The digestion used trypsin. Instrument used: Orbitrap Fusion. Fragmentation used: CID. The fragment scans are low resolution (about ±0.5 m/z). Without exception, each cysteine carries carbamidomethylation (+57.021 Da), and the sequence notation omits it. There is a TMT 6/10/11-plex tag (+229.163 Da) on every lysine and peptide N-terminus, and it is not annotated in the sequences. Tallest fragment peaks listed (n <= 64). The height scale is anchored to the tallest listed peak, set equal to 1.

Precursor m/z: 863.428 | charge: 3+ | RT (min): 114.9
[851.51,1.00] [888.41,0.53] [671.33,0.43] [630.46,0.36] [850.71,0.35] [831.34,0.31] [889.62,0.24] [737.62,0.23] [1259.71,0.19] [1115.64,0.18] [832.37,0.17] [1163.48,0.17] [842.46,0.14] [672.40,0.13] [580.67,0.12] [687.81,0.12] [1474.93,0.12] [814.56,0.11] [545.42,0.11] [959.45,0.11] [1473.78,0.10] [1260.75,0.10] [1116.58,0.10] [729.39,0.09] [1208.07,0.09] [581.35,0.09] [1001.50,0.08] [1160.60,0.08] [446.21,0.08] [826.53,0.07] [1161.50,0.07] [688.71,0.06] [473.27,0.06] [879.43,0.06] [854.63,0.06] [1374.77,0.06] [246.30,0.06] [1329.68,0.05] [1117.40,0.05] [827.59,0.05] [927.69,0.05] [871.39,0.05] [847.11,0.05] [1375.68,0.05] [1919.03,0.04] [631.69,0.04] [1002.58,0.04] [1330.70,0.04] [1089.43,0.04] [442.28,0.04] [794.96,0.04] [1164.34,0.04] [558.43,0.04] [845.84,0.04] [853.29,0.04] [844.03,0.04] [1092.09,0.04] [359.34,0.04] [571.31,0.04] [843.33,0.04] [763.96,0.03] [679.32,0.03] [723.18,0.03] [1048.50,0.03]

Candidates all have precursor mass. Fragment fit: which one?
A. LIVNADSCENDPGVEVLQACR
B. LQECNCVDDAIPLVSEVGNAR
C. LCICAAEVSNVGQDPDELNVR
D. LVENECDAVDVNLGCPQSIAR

The answer is D, LVENECDAVDVNLGCPQSIAR. b and y ions matched: 1 for A, 3 for B, 5 for C and 18 for D.

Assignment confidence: 0.99
Interpreted peaks: 888.41 is y(8), 671.33 is y(6), 630.46 is b(9)^2, 850.71 is b(13)^2, 831.34 is y(7), 737.62 is b(11)^2, 1259.71 is b(9), 1115.64 is y(10) or b(18)^2, 832.37 is y(7) isotope, 672.40 is y(6) isotope, 687.81 is b(10)^2, 1474.93 is b(11) isotope, 814.56 is b(5), 545.42 is b(7)^2, 959.45 is b(15)^2, 1473.78 is b(11), 1260.75 is b(9) isotope, 1208.07 is b(20)^2, 1001.50 is y(9), 1160.60 is b(8), 446.21 is y(4), 1161.50 is b(8) isotope, 1374.77 is b(10), 246.30 is y(2), 1329.68 is y(12), 871.39 is y(8)-17, 1375.68 is b(10) isotope, 1002.58 is y(9) isotope, 1330.70 is y(12) isotope, 1089.43 is b(7), 442.28 is b(2), 558.43 is y(10)^2, 359.34 is y(3), 571.31 is b(3)